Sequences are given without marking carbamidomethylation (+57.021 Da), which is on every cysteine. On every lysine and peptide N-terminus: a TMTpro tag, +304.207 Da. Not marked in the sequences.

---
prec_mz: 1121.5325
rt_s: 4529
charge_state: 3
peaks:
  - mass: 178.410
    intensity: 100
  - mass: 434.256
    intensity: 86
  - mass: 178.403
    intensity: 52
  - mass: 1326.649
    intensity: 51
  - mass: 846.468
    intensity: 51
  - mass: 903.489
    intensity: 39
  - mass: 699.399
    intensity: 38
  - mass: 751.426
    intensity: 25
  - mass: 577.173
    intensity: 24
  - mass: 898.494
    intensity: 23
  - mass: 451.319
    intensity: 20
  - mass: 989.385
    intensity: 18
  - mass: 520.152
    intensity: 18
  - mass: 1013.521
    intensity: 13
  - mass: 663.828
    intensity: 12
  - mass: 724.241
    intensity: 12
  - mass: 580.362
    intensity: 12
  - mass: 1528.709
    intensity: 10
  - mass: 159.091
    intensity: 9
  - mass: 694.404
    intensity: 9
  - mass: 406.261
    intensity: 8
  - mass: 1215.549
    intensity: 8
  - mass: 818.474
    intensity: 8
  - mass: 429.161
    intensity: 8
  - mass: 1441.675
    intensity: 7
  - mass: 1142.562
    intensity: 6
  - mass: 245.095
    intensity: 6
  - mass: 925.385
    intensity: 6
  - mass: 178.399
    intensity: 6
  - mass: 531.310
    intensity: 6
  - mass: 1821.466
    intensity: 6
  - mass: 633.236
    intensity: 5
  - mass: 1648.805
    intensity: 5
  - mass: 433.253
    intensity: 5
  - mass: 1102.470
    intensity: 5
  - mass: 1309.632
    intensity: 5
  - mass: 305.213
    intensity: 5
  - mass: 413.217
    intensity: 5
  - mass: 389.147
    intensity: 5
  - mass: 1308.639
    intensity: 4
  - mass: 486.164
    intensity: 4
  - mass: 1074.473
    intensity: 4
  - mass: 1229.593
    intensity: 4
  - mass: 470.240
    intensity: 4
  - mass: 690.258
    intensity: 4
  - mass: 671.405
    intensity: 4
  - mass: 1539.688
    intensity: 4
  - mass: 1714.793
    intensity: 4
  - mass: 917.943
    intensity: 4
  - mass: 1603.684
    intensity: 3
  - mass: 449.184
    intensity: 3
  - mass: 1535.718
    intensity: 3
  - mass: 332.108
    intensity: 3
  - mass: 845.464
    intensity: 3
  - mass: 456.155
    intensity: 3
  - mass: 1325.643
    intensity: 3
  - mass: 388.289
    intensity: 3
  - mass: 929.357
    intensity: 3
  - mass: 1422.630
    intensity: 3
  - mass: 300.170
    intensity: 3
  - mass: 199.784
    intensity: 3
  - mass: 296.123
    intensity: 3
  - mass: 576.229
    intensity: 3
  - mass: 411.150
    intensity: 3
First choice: EPPAFGPM(+15.99)CDLLWSDPSEDFGNEK
Chance of being right: 99%
Modifications: oxidation on M8
Theoretical neutral mass: 3361.5768 Da
Intensity explained: 65%
Bond coverage: 19 of 23
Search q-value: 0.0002
Protein match: Serine/threonine-protein phosphatase 2B catalytic subunit beta isoform (PPP3CB, P16298)
Protein positions: 229-252
Organism: Homo sapiens
Annotated peaks: imm W 159.091; int(PM(+15.99)) 245.095; int(LW) 300.170; tag ion 305.213; int(SED) 332.108; int(CDL) 389.147; a1 406.261; int(PPAF) 413.217; int(DPSE) 429.161; b1 434.256; int(FGPM(+15.99)) 449.184; y1 451.319; int(PPAFG) 470.240; int(PM(+15.99)CD) 520.152; b2 531.310; int(PSEDF) 576.229; y2 580.362; int(PM(+15.99)CDL) 633.236; y9++ 663.828; a4 671.405; y3 694.404; b4 699.399; y4 751.426; a5 818.474; b5 846.468; y5 898.494; b6 903.489; y6 1013.521; y7 1142.562; y8 1229.593; y9-H2O 1308.639; y9-NH3 1309.632; y9 1326.649; b10 1422.630; y10 1441.675; y11 1528.709; b11 1535.718; b12 1648.805; y12 1714.793

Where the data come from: Biological source: Homo sapiens. The digestion used trypsin. Setup: Orbitrap Fusion Lumos, HCD.